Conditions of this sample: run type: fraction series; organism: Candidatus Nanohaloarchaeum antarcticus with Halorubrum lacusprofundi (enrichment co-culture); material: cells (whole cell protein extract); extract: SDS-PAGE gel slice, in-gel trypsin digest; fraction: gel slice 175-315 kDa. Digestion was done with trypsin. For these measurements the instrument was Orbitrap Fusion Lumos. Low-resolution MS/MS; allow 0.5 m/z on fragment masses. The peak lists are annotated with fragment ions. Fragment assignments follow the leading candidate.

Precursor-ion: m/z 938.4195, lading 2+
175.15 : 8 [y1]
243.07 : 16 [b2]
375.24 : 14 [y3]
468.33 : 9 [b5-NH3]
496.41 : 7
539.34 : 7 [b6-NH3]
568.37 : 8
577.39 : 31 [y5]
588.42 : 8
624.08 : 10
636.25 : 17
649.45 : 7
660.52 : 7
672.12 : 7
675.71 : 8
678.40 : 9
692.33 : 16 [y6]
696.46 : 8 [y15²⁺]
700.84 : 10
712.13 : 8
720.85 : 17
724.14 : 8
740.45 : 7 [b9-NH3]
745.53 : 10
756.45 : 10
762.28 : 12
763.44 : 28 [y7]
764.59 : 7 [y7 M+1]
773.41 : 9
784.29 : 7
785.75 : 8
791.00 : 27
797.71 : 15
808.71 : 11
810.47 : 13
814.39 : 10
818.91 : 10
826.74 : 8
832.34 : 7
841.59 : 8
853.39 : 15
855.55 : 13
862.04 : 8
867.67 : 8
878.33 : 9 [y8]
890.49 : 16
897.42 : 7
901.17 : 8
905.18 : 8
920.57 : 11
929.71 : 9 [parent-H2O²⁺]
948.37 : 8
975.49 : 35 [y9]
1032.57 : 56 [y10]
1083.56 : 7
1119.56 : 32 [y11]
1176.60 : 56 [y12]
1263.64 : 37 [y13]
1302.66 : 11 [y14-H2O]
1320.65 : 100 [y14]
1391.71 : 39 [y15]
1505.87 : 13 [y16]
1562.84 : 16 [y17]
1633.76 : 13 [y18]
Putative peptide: IEAGNAGSGSGPDADSDSLR
Match probability: 99%
Mods: none
Elemental formula: C73H118N24O34
Precursor error: +0.1 ppm
Intensity explained: 59%
Backbone bonds with an ion: 16 of 19
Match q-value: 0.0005